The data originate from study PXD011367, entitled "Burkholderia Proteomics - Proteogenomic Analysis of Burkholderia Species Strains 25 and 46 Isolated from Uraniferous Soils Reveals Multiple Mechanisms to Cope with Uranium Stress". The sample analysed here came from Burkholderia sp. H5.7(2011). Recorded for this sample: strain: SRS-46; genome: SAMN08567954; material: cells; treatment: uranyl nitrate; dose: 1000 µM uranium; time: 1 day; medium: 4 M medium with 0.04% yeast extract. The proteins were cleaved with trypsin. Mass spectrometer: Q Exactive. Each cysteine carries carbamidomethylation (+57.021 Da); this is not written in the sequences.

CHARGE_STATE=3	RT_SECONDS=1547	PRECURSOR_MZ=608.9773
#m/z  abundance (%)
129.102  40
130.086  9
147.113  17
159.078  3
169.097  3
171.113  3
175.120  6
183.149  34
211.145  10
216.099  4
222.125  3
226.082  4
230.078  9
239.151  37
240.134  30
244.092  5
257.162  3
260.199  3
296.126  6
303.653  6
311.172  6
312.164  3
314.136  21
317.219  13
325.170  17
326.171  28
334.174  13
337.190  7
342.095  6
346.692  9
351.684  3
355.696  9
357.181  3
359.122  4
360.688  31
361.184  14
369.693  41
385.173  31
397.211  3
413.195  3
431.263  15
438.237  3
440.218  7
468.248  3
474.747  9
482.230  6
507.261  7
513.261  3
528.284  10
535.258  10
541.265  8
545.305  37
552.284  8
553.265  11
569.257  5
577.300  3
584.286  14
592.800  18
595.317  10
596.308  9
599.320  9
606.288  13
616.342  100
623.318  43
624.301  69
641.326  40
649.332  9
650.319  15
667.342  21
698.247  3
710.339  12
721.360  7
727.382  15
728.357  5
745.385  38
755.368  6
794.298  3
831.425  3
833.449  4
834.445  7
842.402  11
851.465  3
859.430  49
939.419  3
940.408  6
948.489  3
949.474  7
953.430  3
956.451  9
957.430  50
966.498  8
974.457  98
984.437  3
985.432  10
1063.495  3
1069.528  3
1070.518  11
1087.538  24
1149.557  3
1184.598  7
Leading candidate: QKPTDAPIDNEANNGLK (confidence 99%)
Molecular formula: C76H125N23O29
Monoisotopic mass: 1823.9014 Da
Precursor error: +4.8 ppm
Observed mass: 1823.910 Da
Explained peaks:
* 129.102 = y1-H2O
* 130.086 = y1-NH3
* 147.113 = y1
* 169.097 = b3-NH3++
* 171.113 = GL internal
* 183.149 = PI-CO internal
* 211.145 = PI internal
* 216.099 = NE-CO internal
* 226.082 = NE-H2O internal
* 230.078 = DN internal
* 239.151 = b2-H2O
* 240.134 = b2-NH3
* 244.092 = NE internal
* 257.162 = b2
* 260.199 = y2
* 296.126 = PTD-H2O internal
* 312.164 = b6-H2O++
* 314.136 = PTD internal
* 317.219 = y3
* 326.171 = PID internal
* 337.190 = b3-NH3
* 359.122 = DNE internal
* 360.688 = b7-H2O++
* 361.184 = b7-NH3++
* 369.693 = b7++
* 385.173 = PTDA internal
* 397.211 = DAPI internal
* 431.263 = y4
* 438.237 = b4-NH3
* 440.218 = PIDN internal
* 474.747 = b9-H2O++
* 482.230 = PTDAP internal
* 528.284 = y5-NH3
* 545.305 = y5
* 552.284 = b5-H2O
* 553.265 = b5-NH3
* 569.257 = PIDNE internal
* 584.286 = y11-NH3++
* 592.800 = y11++
* 599.320 = y6-NH3
* 616.342 = y6
* 623.318 = b6-H2O
* 624.301 = b6-NH3
* 641.326 = b6
* 721.360 = b7-NH3
* 727.382 = y7-H2O
* 728.357 = y7-NH3
* 745.385 = y7
* 833.449 = b8-H2O
* 834.445 = b8-NH3
* 842.402 = y8-NH3
* 851.465 = b8
* 859.430 = y8
* 948.489 = b9-H2O
* 949.474 = b9-NH3
* 956.451 = y9-H2O
* 957.430 = y9-NH3
* 966.498 = b9
* 974.457 = y9
* 1069.528 = y10-H2O
* 1070.518 = y10-NH3
* 1087.538 = y10
* 1184.598 = y11